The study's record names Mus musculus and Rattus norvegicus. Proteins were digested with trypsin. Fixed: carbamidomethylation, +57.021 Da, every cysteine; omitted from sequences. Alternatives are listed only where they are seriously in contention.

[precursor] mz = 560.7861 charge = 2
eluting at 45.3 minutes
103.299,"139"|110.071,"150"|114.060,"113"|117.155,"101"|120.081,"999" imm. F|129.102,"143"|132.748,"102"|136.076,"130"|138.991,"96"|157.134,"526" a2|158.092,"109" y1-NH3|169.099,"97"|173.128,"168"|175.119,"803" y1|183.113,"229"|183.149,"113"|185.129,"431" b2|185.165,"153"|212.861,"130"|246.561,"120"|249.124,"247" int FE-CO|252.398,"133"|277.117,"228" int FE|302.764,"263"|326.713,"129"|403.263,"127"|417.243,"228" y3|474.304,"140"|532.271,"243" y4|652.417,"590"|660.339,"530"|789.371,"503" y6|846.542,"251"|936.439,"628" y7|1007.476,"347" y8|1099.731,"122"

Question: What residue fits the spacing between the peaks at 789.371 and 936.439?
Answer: A residue mass of 147.068, that of phenylalanine (F), matches the observed gap of 147.068.

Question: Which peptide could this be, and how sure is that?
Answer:
1) LAFEQDIER	99%

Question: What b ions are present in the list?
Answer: b2.

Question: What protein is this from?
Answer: Semaphorin-6A (Sema6a, D3ZAX7, Rattus norvegicus), residues 551 to 559 (other genes whose proteins hold it: 1).